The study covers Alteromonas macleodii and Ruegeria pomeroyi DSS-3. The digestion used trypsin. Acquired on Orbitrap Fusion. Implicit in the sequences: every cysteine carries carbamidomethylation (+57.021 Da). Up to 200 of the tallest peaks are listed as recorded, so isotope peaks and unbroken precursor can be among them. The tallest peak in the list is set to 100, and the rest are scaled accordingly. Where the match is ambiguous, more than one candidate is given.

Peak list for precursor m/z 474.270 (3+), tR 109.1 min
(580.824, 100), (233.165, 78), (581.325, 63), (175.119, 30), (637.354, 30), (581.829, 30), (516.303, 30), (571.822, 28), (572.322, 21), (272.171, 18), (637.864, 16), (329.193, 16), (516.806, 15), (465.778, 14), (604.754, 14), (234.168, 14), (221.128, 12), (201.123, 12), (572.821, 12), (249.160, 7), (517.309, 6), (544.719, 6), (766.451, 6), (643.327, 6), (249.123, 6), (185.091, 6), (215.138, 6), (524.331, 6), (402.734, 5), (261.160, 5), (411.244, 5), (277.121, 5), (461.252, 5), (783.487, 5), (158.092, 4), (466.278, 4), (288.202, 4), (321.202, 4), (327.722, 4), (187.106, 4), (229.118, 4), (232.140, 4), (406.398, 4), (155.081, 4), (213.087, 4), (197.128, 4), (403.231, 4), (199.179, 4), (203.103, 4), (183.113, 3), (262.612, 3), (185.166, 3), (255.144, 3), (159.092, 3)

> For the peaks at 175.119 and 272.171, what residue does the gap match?
Difference 97.052, in line with proline (P) (residue mass 97.053).

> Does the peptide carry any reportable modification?
Nope.

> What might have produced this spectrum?
FLETFELLRPR - high

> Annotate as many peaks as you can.
158.092 (y1-NH3) | 175.119 (y1) | 221.128 (internal-TF-CO) | 233.165 (a2) | 234.168 (a2 iso1) | 249.123 (internal-TF) | 255.144 (y2-NH3) | 261.160 (b2) | 272.171 (y2) | 327.722 (y5^2+) | 411.244 (y3-NH3) | 465.778 (y7^2+) | 466.278 (y7^2+ iso1) | 516.303 (y8^2+) | 516.806 (y8^2+ iso1) | 517.309 (y8^2+ iso2) | 524.331 (y4-NH3) | 571.822 (y9-H2O^2+) | 572.322 (y9-H2O^2+ iso1) | 572.821 (y9-H2O^2+ iso2) | 580.824 (y9^2+) | 581.325 (y9^2+ iso1) | 581.829 (y9^2+ iso2) | 766.451 (y6-NH3) | 783.487 (y6)

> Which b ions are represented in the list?
b2.

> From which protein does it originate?
Diguanylate cyclase, putative (SPO2747, Q5LPV2, Ruegeria pomeroyi), residues 45 to 55.

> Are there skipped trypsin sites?
Missed cleavages: none.